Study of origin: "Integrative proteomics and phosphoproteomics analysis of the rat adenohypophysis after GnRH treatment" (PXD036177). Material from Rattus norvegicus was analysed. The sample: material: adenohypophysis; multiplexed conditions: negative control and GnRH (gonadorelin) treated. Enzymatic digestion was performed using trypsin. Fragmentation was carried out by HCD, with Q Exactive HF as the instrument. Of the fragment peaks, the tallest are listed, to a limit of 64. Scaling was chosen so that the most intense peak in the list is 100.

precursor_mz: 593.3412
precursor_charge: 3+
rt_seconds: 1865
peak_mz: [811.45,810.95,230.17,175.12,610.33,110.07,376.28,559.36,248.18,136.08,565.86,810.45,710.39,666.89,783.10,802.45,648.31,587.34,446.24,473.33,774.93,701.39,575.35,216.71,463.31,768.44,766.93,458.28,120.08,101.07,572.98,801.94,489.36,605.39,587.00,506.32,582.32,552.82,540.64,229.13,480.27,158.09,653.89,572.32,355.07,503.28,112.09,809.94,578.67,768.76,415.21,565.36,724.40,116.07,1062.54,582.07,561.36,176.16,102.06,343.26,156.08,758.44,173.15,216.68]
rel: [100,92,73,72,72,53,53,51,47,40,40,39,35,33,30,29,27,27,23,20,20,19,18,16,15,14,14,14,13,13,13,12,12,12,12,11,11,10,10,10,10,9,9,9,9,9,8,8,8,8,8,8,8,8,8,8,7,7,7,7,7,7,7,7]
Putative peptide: (+229.16)-TDSDK(+229.16)VDLSIAR
Conf.: near certain, 99%
Modifications: a TMT 6/10/11-plex tag on the N-terminus and a TMT 6/10/11-plex tag on K5; Molecular formula: C70[13C]8H134N18[15N]2O26; Mass error: +1.7 ppm; Cleavages seen: 9 of 11; From protein: Fibrinogen beta chain (Fgb, P14480); Precursor neutral mass: 1777.002 Da; Termini: one end was not made by the enzyme
Fragment annotation:
112.09  imm(R-NH3)
158.09  y1-NH3
175.12  y1
229.13  y2-NH3
230.17  intact tag
446.24  b2
503.28  b5++
552.82  b6++
559.36  y5
565.86  y8++
587.34  prec-H2O+++
610.33  b7++
648.31  b4
666.89  y10++
701.39  b9-H2O++
710.39  b9++
724.40  y11++
766.93  b10++
802.45  b11++